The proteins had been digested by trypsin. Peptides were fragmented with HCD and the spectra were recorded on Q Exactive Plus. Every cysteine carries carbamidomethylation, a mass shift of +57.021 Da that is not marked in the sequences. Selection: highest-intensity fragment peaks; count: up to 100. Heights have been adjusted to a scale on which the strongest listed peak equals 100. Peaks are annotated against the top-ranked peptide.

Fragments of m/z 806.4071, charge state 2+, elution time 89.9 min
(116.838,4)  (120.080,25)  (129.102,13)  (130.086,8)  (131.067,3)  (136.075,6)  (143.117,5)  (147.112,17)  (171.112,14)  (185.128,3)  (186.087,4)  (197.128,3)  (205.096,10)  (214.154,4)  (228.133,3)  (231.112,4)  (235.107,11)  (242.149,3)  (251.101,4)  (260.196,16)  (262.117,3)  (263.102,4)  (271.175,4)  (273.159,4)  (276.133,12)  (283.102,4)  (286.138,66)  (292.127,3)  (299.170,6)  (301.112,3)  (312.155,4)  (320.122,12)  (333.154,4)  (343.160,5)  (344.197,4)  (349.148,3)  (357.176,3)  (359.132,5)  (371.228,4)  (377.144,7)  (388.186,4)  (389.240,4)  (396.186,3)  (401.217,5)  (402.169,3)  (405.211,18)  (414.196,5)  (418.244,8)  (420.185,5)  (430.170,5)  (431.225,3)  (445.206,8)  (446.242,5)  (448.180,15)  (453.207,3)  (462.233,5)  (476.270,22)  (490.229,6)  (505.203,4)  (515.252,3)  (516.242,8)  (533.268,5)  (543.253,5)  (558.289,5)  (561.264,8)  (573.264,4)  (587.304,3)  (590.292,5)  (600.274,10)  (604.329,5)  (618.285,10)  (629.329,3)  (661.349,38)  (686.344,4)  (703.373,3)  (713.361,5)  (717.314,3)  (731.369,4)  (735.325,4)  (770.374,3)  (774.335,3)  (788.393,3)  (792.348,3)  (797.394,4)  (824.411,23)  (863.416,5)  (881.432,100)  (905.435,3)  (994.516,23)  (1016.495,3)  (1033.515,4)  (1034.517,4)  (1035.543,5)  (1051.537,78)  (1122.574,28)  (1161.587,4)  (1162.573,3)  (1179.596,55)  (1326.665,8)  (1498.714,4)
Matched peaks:
| m/z | ion |
|---|---|
| 147.112 | y1 +K |
| 260.196 | y2 +L |
| 389.240 | y3 +E |
| 476.270 | y4 +S |
| 604.329 | y5 +Q |
| 661.349 | y6 +G |
| 824.411 | y7 +Y |
| 881.432 | y8 +G |
| 994.516 | y9 +L |
| 1051.537 | y10 +G |
| 1122.574 | y11 +A |
| 1179.596 | y12 +G |
| 1326.665 | y13 +F |
| 1498.714 | y15 +GD |
| 171.112 | b2 +LG |
| 286.138 | b3 +D |
| 490.229 | b5 +FG |
| 561.264 | b6 +A |
| 618.285 | b7 +G |
| 731.369 | b8 +L |
| 788.393 | b9 +G |
| 129.102 | y1-H2O |
| 130.086 | y1-NH3 |
| 371.228 | y3-H2O |
| 587.304 | y5-NH3 |
| 863.416 | y8-H2O |
| 1034.517 | y10-NH3 |
| 1161.587 | y12-H2O |
| 1162.573 | y12-NH3 |
| 543.253 | b6-H2O |
| 600.274 | b7-H2O |
| 713.361 | b8-H2O |
| 770.374 | b9-H2O |
| 143.117 | a2 |
| 462.233 | a5 |
| 533.268 | a6 |
| 590.292 | a7 |
| 703.373 | a8 |
| 797.394 | p-H2O^2 |
| 186.087 | internal-GQ |
| 205.096 | internal-FG |
| 228.133 | internal-GLG |
| 235.107 | internal-DF-CO |
| 242.149 | internal-AGL |
| 263.102 | internal-DF |
| 276.133 | internal-FGA |
| 299.170 | internal-GAGL |
| 320.122 | internal-GDF |
| 333.154 | internal-FGAG |
| 349.148 | internal-YGQ |
| 377.144 | internal-GDFG |
| 120.080 | Imm-F |
| 136.075 | Imm-Y |
Top candidate: LGDFGAGLGYGQSELK
Confidence in the match: 0.99
Modifications: none
Formula: C72H110N18O24
Calculated monoisotopic mass: 1610.7940 Da
Intensity explained: 77%
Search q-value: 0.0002